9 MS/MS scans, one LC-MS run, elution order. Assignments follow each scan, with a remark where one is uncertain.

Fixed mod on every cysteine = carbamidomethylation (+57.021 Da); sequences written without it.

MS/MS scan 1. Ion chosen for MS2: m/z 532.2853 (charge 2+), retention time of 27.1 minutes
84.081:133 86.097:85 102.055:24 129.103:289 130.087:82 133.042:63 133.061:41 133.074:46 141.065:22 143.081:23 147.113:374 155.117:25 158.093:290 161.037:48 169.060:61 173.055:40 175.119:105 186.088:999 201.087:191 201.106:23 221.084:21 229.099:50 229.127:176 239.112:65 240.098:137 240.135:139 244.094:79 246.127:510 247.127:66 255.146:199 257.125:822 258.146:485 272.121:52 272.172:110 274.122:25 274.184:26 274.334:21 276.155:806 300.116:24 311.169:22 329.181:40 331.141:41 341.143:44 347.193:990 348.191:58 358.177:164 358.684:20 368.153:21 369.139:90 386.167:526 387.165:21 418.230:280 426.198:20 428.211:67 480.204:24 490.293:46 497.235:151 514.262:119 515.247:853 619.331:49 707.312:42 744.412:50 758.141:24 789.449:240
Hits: none found
Precursor neutral mass: 1062.556 Da

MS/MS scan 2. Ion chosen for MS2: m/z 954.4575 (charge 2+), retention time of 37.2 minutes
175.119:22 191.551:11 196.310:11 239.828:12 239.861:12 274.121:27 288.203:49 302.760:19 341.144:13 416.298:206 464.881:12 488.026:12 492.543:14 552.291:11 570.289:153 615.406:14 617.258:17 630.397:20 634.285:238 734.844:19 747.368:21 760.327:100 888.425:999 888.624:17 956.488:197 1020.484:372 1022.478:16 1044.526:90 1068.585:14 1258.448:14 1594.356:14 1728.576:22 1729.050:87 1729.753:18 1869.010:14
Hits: not identified
Precursor neutral mass: 1906.900 Da

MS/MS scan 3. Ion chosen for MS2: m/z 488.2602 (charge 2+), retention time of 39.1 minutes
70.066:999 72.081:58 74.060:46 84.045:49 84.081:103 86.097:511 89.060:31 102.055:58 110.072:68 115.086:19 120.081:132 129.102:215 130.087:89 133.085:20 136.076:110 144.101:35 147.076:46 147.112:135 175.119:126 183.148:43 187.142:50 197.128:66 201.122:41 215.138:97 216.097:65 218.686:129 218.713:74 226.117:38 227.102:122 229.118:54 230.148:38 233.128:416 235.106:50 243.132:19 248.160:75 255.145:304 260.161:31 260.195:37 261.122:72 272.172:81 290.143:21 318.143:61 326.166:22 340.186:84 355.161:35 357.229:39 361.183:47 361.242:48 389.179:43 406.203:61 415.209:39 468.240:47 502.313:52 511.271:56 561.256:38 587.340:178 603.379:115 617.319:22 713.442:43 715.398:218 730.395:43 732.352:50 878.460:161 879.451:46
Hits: none found
Precursor neutral mass: 974.506 Da

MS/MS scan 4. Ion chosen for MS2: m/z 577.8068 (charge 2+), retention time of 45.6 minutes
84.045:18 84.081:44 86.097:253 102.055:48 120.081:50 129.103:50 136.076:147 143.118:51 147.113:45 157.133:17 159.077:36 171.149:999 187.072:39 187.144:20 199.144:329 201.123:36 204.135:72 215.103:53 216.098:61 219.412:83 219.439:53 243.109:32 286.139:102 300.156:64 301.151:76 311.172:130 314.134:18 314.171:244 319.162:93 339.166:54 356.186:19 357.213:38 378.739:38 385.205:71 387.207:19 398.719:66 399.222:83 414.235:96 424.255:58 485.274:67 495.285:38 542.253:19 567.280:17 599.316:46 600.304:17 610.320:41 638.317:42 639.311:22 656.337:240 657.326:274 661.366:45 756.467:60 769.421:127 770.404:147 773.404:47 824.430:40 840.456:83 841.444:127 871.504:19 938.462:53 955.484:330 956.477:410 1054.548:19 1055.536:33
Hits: unidentified
Precursor neutral mass: 1153.599 Da

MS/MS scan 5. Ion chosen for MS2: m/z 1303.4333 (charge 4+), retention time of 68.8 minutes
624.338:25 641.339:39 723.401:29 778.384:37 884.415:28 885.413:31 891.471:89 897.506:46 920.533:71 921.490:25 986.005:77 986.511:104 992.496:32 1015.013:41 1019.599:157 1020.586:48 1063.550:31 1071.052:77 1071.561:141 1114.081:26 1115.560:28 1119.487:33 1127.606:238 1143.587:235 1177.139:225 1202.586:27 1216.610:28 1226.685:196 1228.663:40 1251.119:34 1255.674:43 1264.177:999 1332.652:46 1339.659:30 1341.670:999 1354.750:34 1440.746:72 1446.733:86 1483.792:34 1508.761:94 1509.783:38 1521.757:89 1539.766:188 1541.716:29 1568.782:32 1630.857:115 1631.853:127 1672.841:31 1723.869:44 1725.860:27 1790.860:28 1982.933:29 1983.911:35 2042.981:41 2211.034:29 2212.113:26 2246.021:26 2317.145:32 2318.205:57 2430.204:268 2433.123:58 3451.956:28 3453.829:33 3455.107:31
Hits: none found
Precursor neutral mass: 5209.704 Da

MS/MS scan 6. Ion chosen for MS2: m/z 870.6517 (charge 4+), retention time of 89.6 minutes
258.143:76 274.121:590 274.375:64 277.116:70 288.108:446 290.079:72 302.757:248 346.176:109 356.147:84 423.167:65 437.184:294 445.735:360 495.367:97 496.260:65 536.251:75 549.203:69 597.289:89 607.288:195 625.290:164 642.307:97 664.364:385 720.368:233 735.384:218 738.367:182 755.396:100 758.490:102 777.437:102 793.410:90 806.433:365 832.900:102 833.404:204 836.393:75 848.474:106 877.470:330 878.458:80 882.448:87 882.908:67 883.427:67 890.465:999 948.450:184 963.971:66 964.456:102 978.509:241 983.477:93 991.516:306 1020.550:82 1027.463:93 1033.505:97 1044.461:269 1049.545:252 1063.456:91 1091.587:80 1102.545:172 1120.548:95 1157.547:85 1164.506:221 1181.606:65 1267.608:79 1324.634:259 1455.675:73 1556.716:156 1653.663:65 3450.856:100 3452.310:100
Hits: none found
Precursor neutral mass: 3478.578 Da

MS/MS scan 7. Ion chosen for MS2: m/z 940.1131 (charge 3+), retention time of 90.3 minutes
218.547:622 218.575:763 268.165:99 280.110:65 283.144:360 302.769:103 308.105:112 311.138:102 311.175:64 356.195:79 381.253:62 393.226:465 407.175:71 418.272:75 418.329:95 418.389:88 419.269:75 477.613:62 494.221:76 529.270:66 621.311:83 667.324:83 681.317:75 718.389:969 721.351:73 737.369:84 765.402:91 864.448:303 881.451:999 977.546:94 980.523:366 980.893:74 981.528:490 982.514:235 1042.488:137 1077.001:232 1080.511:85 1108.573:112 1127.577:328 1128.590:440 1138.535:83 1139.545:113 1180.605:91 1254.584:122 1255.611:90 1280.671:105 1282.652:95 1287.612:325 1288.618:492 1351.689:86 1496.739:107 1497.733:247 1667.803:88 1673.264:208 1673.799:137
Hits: no confident match
Precursor neutral mass: 2817.317 Da

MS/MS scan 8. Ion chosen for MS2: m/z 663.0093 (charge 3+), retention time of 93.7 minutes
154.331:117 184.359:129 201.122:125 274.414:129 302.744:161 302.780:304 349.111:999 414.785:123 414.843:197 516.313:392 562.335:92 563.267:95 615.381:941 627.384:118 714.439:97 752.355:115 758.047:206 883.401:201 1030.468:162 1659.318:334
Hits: none found
Precursor neutral mass: 1986.006 Da

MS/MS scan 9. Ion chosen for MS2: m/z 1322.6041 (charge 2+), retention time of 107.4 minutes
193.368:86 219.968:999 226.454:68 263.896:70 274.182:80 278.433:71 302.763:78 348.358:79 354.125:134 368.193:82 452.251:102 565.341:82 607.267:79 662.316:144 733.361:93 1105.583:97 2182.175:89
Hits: not identified
Precursor neutral mass: 2643.194 Da

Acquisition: Source species: Drosophila melanogaster. Dissected flight muscle (30 flies per sample) processed with iST kit (trypsin); peptides separated on 25 cm C18 nanoLC column, 100 min gradient; Q Exactive HF, data-dependent top-10 acquisition, label-free. Sample details: material: flight muscle. Enzyme used for proteolysis: trypsin. Acquisition: HCD on Q Exactive HF.